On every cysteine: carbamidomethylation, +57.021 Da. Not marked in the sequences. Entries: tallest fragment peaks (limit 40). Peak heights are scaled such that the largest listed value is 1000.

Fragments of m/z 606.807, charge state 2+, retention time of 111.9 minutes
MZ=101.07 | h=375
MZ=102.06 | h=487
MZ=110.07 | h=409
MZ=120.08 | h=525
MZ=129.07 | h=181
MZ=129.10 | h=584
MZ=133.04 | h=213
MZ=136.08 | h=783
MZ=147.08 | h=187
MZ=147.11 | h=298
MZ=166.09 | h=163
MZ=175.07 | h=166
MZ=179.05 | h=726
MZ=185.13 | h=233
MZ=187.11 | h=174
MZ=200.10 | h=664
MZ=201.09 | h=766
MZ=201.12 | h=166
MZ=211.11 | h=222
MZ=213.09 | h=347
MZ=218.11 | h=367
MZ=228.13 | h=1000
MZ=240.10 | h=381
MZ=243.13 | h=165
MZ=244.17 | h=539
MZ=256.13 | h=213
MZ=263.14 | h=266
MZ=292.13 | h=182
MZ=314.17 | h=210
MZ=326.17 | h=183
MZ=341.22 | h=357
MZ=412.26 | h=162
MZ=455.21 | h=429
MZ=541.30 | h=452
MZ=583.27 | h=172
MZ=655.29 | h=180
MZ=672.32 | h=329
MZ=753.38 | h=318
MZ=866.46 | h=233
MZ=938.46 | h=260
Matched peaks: 218.11 [y2+ +QA] | 672.32 [y6+] | 228.13 [b2+ +VQ] | 341.22 [b3+ +L] | 412.26 [b4+ +A] | 541.30 [b5+ +E] | 753.38 [b7+ +PD] | 866.46 [b8+ +L] | 200.10 [y2-H2O+] | 201.09 [y2-NH3+] | 655.29 [y6-NH3+] | 211.11 [b2-NH3+] | 314.17 [int LAE] | 326.17 [int PDL] | 455.21 [int EPDL] | 583.27 [int PDLEQ] | 101.07 [imm(Q)] | 102.06 [imm(E)]
Possible identities:
1) VQLAEPDLEQA 99%
PTMs: none | Molecular formula: C52H85N13O20 | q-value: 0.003 | Protein: Translational activator of cytochrome c oxidase 1 (TACO1, Q9BSH4) | Protein positions: 266-276 | Species: Homo sapiens | Specificity: one end was not made by the enzyme | Stretches of unproven order: V1-Q2, P6-D7, Q10-A11

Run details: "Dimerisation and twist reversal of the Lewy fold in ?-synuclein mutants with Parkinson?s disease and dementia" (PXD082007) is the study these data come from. The sample was taken from Homo sapiens. Experimental condition: material: brain; extract: sarkosyl-insoluble fraction; method: label-free LC-MS/MS, Q Exactive Plus. Digest: trypsin. Ions fragmented via HCD.